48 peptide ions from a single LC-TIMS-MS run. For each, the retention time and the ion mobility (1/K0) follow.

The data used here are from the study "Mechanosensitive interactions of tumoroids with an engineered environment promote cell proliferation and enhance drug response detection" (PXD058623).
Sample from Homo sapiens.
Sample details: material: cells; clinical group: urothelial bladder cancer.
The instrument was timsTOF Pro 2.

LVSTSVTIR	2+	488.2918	20.5	0.804
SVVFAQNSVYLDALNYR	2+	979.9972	37.1	1.147
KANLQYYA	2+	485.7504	15.7	0.789
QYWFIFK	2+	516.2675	38.9	0.829
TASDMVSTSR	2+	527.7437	8.9	0.795
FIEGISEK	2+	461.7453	17.6	0.782
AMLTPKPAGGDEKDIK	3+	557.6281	11.2	0.863
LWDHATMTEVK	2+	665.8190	18.5	0.932
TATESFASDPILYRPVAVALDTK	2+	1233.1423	36.3	1.238
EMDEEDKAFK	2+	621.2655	10.5	0.908
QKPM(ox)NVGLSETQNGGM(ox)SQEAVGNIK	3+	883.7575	15.5	0.948
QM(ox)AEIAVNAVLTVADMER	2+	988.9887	40.0	1.136
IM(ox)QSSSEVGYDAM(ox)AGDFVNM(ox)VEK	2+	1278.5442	28.6	1.234
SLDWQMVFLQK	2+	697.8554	40.2	0.942
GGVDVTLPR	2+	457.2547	21.2	0.773
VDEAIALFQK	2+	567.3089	31.0	0.873
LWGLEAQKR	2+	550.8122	20.2	0.878
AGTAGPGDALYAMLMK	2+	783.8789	39.8	1.016
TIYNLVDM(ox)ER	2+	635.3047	25.5	0.906
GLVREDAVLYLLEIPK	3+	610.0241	41.6	0.871
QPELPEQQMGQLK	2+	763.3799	22.8	0.994
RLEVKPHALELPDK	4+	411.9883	17.6	0.763
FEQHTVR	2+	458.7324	6.1	0.776
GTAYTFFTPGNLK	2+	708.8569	33.3	0.955
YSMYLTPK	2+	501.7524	21.7	0.832
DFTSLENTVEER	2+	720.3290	29.8	0.968
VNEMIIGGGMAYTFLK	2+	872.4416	39.2	1.168
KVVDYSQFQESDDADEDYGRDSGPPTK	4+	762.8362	18.5	0.905
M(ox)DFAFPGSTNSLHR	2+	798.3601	24.5	1.010
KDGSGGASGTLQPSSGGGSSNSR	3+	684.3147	6.6	0.810
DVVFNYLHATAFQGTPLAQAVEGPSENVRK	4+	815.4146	38.4	0.989
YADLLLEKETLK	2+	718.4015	27.0	1.006
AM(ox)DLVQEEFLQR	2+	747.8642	30.0	0.992
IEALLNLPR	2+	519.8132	32.3	0.861
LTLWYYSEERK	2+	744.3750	28.6	1.015
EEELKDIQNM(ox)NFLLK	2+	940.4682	30.3	1.165
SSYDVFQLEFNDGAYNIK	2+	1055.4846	38.3	1.158
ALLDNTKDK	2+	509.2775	8.8	0.839
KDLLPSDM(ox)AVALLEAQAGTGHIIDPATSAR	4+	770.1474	36.7	0.936
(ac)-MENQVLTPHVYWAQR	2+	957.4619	34.6	1.122
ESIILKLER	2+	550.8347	28.5	0.875
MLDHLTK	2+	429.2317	10.9	0.775
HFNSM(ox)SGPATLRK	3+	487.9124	8.1	0.777
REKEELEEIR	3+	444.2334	10.0	0.778
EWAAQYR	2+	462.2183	15.0	0.789
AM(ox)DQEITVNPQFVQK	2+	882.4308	24.3	1.058
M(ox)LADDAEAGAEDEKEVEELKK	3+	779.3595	19.1	0.978
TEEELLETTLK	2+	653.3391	28.7	0.919